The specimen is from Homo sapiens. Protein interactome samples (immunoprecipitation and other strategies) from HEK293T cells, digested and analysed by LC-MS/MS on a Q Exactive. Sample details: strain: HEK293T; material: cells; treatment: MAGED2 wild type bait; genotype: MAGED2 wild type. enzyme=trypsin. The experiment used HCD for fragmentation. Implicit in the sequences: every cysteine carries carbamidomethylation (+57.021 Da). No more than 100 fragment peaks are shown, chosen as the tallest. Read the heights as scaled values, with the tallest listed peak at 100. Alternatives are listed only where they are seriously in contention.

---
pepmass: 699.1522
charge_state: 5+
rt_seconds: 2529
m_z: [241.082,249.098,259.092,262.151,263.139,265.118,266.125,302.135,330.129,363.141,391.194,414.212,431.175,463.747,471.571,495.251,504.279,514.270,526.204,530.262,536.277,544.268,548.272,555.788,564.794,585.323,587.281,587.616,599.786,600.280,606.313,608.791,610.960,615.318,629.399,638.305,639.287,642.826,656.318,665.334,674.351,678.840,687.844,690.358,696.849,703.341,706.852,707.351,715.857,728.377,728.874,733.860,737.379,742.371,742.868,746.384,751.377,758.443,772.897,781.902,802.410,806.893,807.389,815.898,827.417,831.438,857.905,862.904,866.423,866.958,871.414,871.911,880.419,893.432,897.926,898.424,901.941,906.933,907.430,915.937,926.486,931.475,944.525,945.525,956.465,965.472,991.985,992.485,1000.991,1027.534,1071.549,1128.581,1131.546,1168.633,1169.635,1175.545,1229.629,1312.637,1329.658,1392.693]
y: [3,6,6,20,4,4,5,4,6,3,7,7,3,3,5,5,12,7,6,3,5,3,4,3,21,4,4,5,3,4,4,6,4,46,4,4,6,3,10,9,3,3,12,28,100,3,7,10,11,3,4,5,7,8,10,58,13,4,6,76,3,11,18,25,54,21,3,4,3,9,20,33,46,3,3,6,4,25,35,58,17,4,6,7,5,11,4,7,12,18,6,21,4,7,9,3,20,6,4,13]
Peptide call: QHNYLKDGPYITAEEAVAVYTTTVHWLESR
Conf.: 0.99
Chemical formula: C158H235N41O49
Calculated mass: 3490.7157 Da
Error: +2.5 ppm
Bond coverage: 22 of 29
Organism: Homo sapiens
Annotated peaks: 241.082 int EE-H2O | 249.098 b2-NH3 | 259.092 int EE | 262.151 y2 | 263.139 int VY | 265.118 int YT | 266.125 b2 | 302.135 int TAE | 330.129 int AEE | 363.141 b3-NH3 | 391.194 y3 | 414.212 y6^2 | 431.175 int TAEE | 463.747 y7^2 | 504.279 y4 | 514.270 y8^2 | 526.204 b4-NH3 | 544.268 b14^3 | 555.788 y9-H2O^2 | 564.794 y9^2 | 587.281 b15^3 | 587.616 b15^3+i | 599.786 b10-H2O^2 | 600.280 b10-NH3^2 | 606.313 y10-H2O^2 | 608.791 b10^2 | 610.960 b16^3 | 615.318 y10^2 | 638.305 b5-H2O | 639.287 b5-NH3 | 656.318 b5 | 665.334 b11^2 | 687.844 y11-H2O^2 | 690.358 y5 | 696.849 y11^2 | 706.852 b12-H2O^2 | 707.351 b12-NH3^2 | 715.857 b12^2 | 737.379 y12-H2O^2 | 742.371 b13-H2O^2 | 742.868 b13-NH3^2 | 746.384 y12^2 | 751.377 b13^2 | 772.897 y13-H2O^2 | 781.902 y13^2 | 806.893 b14-H2O^2 | 807.389 b14-NH3^2 | 815.898 b14^2 | 827.417 y6 | 831.438 y14^2 | 866.958 y15^2 | 871.414 b15-H2O^2 | 871.911 b15-NH3^2 | 880.419 b15^2 | 906.933 b16-H2O^2 | 907.430 b16-NH3^2 | 915.937 b16^2 | 926.486 y7 | 931.475 y16^2 | 956.465 b8 | 965.472 b17^2 | 991.985 b18-H2O^2 | 992.485 b18-NH3^2 | 1000.991 b18^2 | 1027.534 y8 | 1128.581 y9 | 1229.629 y10 | 1312.637 b11-NH3 | 1329.658 b11 | 1392.693 y11